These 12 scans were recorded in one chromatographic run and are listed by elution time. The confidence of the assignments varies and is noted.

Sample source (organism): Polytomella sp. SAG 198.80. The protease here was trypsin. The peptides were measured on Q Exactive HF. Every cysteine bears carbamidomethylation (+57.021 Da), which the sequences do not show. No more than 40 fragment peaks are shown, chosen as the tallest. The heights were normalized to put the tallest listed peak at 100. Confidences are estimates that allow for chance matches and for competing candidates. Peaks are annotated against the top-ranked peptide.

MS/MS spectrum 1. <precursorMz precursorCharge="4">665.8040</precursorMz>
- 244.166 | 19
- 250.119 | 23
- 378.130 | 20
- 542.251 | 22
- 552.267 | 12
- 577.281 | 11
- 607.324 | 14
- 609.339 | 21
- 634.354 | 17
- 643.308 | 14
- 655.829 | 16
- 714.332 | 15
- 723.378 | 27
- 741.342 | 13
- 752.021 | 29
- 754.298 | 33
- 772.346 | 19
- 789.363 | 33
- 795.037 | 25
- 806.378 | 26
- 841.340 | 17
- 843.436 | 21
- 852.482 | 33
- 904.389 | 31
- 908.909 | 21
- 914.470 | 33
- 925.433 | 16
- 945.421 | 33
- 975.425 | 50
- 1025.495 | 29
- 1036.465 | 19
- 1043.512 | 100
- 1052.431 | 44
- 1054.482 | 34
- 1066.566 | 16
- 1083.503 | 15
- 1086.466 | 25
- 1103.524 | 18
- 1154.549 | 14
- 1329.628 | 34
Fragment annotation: 244.166: y2, 789.363: y7, 904.389: y8, 975.425: y9, 1103.524: y10, 552.267: y10²⁺, 1329.628: y12, 806.378: y15²⁺, 714.332: y19³⁺, 752.021: y20³⁺, 795.037: y21³⁺, 250.119: a2
Candidate: NYELEERDPNAPEKADGTEEEPK, probability 90%

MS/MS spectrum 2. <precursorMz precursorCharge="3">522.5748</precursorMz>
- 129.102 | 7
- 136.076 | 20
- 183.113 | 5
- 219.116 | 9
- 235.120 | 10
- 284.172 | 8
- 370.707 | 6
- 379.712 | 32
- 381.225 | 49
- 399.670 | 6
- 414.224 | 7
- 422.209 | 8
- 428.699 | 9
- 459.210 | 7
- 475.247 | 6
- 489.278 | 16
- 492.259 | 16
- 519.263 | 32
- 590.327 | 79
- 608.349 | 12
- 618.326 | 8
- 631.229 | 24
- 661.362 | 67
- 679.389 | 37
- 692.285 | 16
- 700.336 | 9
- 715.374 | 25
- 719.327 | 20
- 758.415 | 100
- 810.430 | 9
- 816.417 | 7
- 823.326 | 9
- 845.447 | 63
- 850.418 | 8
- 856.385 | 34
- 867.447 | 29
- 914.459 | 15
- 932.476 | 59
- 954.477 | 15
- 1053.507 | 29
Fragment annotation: 284.172: y2, 381.225: y3, 608.349: y5, 679.389: y6, 810.430: y7, 867.447: y8, 954.477: y9, 129.102: y1-H2O, 492.259: y4-NH3, 850.418: y8-NH3, 183.113: b2-CH4SO, 692.285: b7-CH4SO, 823.326: b8-CH4SO, 219.116: a2, 136.076: Y immonium
Candidate: M[+15.9949]VSDYSGMAVQPHK, probability 99%

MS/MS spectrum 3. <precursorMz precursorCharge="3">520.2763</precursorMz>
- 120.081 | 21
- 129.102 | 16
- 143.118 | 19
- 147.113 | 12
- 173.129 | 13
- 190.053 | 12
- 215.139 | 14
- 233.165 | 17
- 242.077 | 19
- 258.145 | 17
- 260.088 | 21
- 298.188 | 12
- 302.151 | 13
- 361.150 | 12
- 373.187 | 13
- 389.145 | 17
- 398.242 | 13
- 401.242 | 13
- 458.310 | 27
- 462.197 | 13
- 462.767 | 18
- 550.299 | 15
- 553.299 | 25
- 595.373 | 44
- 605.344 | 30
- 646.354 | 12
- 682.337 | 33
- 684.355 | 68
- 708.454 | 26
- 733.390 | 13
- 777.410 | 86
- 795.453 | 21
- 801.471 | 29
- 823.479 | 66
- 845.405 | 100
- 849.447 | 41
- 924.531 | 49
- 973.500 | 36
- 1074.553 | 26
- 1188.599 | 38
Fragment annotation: 147.113: y1, 553.299: y5, 682.337: y6, 845.405: y7, 973.500: y8, 1074.553: y9, 1188.599: y10, 129.102: y1-H2O, 143.118: a2, 120.081: F immonium
Candidate: GLTVNTKYEFSTAK, probability 99%

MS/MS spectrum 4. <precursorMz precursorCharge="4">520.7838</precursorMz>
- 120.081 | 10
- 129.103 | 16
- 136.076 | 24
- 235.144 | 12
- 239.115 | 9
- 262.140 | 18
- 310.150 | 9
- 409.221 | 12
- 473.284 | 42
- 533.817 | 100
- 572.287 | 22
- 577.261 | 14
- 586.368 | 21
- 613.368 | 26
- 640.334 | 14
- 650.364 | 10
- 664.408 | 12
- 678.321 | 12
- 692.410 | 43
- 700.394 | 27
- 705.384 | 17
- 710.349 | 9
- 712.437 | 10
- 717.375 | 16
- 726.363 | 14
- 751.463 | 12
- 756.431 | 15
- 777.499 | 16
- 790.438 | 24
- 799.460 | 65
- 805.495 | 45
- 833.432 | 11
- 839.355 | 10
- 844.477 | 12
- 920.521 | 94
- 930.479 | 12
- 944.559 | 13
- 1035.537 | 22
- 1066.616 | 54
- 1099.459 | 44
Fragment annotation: 262.140: y2, 1066.616: y9, 533.817: y9²⁺, 705.384: y12²⁺, 790.438: y14²⁺, 572.287: b5, 129.103: y1-H2O, 235.144: a2, 310.150: int(THA), 409.221: int(VTHA), 692.410: int(PERPVL), 136.076: Y immonium
Candidate: YVTHAVEVDPERPVLIDK, probability 90%

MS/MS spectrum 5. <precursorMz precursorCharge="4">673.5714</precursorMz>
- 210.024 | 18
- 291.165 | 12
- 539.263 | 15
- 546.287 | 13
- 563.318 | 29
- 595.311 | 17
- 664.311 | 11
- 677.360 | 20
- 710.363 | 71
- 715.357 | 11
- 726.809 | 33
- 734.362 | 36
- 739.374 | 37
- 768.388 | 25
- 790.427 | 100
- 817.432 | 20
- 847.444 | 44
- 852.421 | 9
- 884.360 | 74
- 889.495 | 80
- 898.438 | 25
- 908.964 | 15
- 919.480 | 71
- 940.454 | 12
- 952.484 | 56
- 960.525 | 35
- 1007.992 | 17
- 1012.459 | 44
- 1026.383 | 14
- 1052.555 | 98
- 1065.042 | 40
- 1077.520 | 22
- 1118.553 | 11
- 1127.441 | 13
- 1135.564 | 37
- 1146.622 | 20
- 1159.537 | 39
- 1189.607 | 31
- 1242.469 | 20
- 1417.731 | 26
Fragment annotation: 291.165: y3, 790.427: y8, 889.495: y9, 1052.555: y10, 1189.607: y11, 595.311: y11²⁺, 1417.731: y13, 908.964: y17²⁺, 952.484: y18²⁺, 1065.042: y20²⁺, 710.363: y20³⁺, 739.374: y21³⁺
Candidate: GSSDESPQSGDKVEVHYVGTLLDGSK, probability 90%
Probably mixed in: SLSVILSTPTGSGK (2+), giving 546.287: y6, 734.362: y8, 847.444: y9, 960.525: y10

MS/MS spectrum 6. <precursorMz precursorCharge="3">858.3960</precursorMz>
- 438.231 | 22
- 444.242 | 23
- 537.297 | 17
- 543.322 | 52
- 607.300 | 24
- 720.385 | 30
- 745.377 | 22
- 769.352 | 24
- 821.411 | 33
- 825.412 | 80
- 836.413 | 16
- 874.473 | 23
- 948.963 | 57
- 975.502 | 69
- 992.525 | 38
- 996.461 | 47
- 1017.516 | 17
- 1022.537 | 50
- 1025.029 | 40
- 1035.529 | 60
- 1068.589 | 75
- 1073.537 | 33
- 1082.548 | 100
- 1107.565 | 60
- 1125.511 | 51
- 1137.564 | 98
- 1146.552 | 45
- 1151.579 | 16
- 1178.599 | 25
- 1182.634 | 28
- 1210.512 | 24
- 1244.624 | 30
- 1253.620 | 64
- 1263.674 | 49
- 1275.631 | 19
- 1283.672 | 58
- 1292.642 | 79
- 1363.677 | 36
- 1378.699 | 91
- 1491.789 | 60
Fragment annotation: 1107.565: y9, 1178.599: y10, 1292.642: y11, 1363.677: y12, 948.963: y17²⁺
Candidate: EGDEM[+15.9949]VGVVDYANADDLYNALKR, probability 90%

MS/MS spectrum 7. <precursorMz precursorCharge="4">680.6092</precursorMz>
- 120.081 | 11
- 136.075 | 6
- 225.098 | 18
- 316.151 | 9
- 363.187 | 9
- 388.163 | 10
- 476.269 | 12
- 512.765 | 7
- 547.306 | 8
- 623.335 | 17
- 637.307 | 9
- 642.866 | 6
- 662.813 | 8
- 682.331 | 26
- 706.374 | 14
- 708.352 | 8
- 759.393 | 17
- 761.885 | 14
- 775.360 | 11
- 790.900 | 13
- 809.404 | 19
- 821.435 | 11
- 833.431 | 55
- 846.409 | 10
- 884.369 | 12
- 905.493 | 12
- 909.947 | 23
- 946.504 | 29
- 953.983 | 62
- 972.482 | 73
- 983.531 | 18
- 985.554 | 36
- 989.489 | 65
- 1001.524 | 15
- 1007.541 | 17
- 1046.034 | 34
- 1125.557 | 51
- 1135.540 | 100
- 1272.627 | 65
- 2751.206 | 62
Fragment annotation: 759.393: y6, 512.765: y8²⁺, 1125.557: y9, 1272.627: y10, 761.885: y12²⁺, 953.983: y16²⁺, 989.489: y17²⁺, 1046.034: y18²⁺, 316.151: b3, 909.947: y15-NH3²⁺, 972.482: b18-NH3²⁺, 120.081: F immonium
Candidate: SDLLSILAAQQGHIFTHQELINDR, probability 90%

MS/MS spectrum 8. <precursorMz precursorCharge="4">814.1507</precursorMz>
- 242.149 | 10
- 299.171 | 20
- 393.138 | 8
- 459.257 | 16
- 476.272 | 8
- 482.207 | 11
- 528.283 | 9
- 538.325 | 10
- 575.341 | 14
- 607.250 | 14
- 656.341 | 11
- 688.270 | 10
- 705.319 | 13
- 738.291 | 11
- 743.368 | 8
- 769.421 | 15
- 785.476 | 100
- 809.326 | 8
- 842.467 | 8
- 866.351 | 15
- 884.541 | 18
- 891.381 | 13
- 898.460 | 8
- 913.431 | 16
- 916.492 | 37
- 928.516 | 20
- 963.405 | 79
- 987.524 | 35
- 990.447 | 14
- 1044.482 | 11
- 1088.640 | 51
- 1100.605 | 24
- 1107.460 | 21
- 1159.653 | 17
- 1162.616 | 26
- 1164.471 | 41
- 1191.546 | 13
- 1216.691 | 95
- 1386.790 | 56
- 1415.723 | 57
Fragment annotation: 459.257: y5, 842.467: b7, 1044.482: y11-CH4SO, 1191.546: y12-CH4SO
Candidate: FELNKPLNPNFFLSHSLFM[+15.9949]GNAEMPTGGK, probability 40%; alternatively FELNKPLNPNFFLSHSLFMGNAEM[+15.9949]PTGGK, probability 20%

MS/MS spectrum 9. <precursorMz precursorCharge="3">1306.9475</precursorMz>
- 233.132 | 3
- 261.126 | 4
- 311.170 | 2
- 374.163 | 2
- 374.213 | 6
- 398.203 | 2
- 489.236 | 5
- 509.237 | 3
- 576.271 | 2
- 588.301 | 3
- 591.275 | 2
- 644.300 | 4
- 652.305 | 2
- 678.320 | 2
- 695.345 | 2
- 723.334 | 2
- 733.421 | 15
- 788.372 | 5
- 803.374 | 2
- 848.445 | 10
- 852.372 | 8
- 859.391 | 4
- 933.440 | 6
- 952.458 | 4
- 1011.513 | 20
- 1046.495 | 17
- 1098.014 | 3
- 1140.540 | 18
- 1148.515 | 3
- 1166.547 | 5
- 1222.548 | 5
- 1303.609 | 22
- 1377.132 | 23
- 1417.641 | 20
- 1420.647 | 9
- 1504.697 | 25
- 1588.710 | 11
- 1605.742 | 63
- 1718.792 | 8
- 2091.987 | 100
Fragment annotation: 733.421: y6, 848.445: y7, 1011.513: y8, 1140.540: y9, 1303.609: y10, 652.305: y10²⁺, 1417.641: y11, 1504.697: y12, 1605.742: y13, 803.374: y13²⁺, 1718.792: y14, 933.440: y15²⁺, 2091.987: y17, 1046.495: y17²⁺, 1377.132: y23²⁺, 1420.647: y24²⁺, 261.126: b2, 374.213: b3, 489.236: b4, 576.271: b5, 723.334: b6, 852.372: b7, 1166.547: b10, 1588.710: y13-NH3, 1148.515: b10-H2O, 233.132: a2, 695.345: a6, 311.170: int(PNV), 398.203: int(SPNV), 588.301: int(PEFIT)
Candidate: M[+15.9949]LLDSFEVQSPNVSYTPEFITSNYEYDTTKIDR, probability 99%

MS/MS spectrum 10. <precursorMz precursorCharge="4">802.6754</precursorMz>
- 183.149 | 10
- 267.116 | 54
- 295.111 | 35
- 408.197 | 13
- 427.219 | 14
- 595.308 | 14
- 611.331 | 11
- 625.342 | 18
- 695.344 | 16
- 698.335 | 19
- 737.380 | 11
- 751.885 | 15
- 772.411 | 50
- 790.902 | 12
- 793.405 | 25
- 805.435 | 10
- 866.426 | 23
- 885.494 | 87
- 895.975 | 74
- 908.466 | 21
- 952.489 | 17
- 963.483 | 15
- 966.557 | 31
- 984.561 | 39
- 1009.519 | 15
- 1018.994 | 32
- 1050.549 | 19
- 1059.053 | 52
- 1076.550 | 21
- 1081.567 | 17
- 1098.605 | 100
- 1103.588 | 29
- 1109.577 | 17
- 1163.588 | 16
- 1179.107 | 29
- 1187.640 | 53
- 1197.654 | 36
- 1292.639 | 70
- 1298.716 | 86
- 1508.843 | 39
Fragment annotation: 625.342: y5, 772.411: y6, 885.494: y7, 984.561: y8, 1098.605: y9, 1298.716: y11, 1508.843: y13, 1103.588: y19²⁺, 1187.640: y21²⁺, 295.111: b2, 408.197: b3, 1081.567: y9-NH3, 267.116: a2, 427.219: int(PLSE), 595.308: int(PLSEPA), 698.335: int(PLKDDE)
Candidate: MYLPLSEPAPLKDDEPITVNVLFNHVQK, probability 90%

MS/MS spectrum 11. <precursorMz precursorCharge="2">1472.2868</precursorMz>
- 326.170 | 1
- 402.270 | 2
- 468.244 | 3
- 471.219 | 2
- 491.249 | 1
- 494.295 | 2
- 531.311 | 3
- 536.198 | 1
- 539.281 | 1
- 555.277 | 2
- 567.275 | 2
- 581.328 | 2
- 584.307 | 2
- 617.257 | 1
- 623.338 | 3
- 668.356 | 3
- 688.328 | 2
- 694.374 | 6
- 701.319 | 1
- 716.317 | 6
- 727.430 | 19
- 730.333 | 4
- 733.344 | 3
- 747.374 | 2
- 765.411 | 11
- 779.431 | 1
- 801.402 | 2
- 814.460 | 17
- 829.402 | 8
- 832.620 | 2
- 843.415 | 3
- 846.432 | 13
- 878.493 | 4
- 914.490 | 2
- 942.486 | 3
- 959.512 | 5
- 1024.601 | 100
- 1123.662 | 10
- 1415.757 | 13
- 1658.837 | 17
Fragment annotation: 402.270: y4, 531.311: y5, 727.430: y7, 814.460: y8, 1024.601: y10, 1123.662: y11, 1415.757: y13, 1658.837: y15, 491.249: b4, 733.344: b7, 846.432: b8, 959.512: b9, 716.317: b7-NH3, 829.402: b8-NH3, 942.486: b9-NH3, 326.170: int(EVP), 468.244: int(PVEAA), 494.295: int(PISPV), 536.198: int(NEYE), 581.328: int(PVEAAI), 623.338: int(PISPVE)
Candidate: VYLDAGNLLLNVNEYEVPISPVEAAIK, probability 90%

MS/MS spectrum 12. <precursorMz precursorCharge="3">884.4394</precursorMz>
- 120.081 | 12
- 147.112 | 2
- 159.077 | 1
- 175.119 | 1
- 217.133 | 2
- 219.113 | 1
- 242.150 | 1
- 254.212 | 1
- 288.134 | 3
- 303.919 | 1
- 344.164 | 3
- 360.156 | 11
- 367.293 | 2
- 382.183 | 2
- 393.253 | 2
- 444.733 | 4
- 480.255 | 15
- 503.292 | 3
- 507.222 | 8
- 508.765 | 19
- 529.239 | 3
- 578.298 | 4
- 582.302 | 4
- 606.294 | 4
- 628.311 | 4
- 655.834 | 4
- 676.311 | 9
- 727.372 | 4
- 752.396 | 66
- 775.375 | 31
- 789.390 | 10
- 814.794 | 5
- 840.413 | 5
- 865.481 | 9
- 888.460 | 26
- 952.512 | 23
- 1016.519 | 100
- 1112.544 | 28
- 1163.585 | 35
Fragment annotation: 147.112: y1, 393.253: y3, 752.396: y6, 865.481: y7, 952.512: y8, 1112.544: y9, 628.311: b7, 775.375: b8, 888.460: b9, 1016.519: b11, 1163.585: b12, 159.077: int(AS), 219.113: int(AF), 242.150: int(IAG), 344.164: int(PVM[+15.9949]), 360.156: int(PFD), 507.222: int(PFDF), 529.239: int(PVM[+15.9949]GGA), 606.294: int(PFDFV), 120.081: F immonium
Candidate: VPVM[+15.9949]GGAFIAGFFASACSLPFDFVK, probability 85%